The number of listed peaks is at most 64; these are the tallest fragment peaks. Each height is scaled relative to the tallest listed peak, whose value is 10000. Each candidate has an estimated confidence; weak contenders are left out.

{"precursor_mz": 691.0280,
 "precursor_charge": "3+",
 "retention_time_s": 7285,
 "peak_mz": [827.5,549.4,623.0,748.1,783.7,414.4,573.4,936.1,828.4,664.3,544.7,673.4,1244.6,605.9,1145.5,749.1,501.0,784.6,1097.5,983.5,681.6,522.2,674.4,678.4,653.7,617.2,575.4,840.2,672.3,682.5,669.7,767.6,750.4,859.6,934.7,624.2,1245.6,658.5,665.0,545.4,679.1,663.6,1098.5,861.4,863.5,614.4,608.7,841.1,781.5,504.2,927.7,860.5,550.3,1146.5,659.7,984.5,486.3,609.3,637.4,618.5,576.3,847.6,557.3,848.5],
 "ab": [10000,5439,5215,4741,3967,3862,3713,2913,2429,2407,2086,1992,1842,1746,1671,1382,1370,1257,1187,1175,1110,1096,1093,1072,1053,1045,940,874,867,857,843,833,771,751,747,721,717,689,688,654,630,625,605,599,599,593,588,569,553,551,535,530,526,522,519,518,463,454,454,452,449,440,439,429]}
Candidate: C(+57.02)IITNMQNLGVPIIQDGGK (0.90)
Modifications: carbamidomethylation on C1; Elemental formula: C88H151N25O28S2; Calculated monoisotopic mass: 2070.0602 Da; Matched intensity: 43%; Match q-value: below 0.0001; Precursor neutral mass: 2070.062 Da
Annotation: 414.4 y(8)++ | 504.2 y(5) | 544.7 b(9)++ | 573.4 b(10)++ | 605.9 y(12)++ | 617.2 y(6) | 623.0 b(11)++ | 669.7 y(13)++ | 827.5 y(8) | 828.4 y(8) isotope | 861.4 b(7) | 983.5 y(10) | 984.5 y(10) isotope | 1145.5 b(10) | 1146.5 b(10) isotope | 1244.6 b(11) | 1245.6 b(11) isotope

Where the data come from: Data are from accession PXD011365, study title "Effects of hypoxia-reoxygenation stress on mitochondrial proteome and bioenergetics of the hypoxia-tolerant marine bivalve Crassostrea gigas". The biological source of the sample is Magallana gigas. Sample conditions: material: gill mitochondria; extract: phosphoprotein-enriched mitochondrial proteins. The peptides result from digestion with trypsin. The spectra were recorded with CID fragmentation. Expect fragment mass errors of up to 0.5 m/z.